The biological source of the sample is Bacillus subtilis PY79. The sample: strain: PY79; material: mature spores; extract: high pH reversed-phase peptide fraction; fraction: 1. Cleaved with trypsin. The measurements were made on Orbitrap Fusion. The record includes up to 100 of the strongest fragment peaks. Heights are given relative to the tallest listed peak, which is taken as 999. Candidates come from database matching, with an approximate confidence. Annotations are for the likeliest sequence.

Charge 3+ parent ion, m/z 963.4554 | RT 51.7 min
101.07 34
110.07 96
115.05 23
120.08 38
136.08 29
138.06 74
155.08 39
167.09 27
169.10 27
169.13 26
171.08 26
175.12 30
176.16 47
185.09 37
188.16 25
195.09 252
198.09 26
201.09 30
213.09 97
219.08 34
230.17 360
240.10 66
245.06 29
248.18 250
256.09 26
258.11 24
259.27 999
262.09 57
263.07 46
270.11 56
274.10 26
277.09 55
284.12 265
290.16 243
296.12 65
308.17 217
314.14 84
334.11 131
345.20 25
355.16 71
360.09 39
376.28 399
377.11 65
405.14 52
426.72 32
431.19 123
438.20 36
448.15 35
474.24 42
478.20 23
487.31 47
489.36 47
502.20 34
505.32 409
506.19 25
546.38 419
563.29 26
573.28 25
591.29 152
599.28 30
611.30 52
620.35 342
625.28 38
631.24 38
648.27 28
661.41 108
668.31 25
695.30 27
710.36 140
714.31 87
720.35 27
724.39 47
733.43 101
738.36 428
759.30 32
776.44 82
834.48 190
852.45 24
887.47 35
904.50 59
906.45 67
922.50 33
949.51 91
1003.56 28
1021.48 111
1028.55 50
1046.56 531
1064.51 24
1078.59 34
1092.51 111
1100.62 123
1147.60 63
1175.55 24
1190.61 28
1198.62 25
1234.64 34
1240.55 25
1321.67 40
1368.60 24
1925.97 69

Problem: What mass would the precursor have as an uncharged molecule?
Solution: Evaluating 3 × (m/z − 1.00728) gives 2887.344 Da.

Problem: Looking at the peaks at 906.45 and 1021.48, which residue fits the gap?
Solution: The spacing of 115.03 matches aspartate (D), whose residue mass is 115.03.

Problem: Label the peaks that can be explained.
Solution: {"101.07": "immonium Q", "110.07": "immonium H", "120.08": "immonium F", "155.08": "int. PG", "167.09": "a_2", "169.10": "int. PA", "185.09": "int. PD-CO", "195.09": "b_2", "213.09": "int. PD", "219.08": "int. AM[Oxidation]", "230.17": "tag ion", "240.10": "int. EQ-H2O", "258.11": "int. EQ", "277.09": "int. M[Oxidation]E", "284.12": "int. PGE", "290.16": "b_3-H2O", "296.12": "int. TPD-H2O", "308.17": "b_3", "314.14": "int. TPD", "334.11": "int. DAM[Oxidation]", "355.16": "int. PADA", "376.28": "y_1", "405.14": "int. M[Oxidation]EQ", "431.19": "int. PGEF", "487.31": "y_2-H2O", "502.20": "int. PADAM[Oxidation]", "505.32": "y_2", "563.29": "a_6", "573.28": "b_6-H2O", "591.29": "b_6", "599.28": "int. PGEFPA", "620.35": "y_3", "631.24": "int. PADAM[Oxidation]E", "710.36": "a_7", "720.35": "b_7-H2O", "733.43": "y_4", "738.36": "b_7", "834.48": "y_5", "906.45": "b_9", "949.51": "y_6", "1021.48": "b_10", "1028.55": "y_7-H2O", "1046.56": "y_7", "1064.51": "a_11", "1092.51": "b_11", "1175.55": "b_12-CH4SO", "1234.64": "y_9", "1321.67": "y_10", "1368.60": "b_13"}

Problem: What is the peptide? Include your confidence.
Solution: HGLPGEFPADAM[Oxidation]EQASSTPDTIDEK[TMT6plex] [very strong]

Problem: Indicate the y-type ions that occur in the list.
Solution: y1, y2, y3, y4, y5, y6, y7, y9 and y10.

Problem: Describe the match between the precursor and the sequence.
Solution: Since the calculated m/z is 963.4534, the error works out to +2.0 ppm.

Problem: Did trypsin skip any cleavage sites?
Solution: The peptide contains none.

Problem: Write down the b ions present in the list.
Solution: b2, b3, b6, b7, b9, b10, b11 and b13.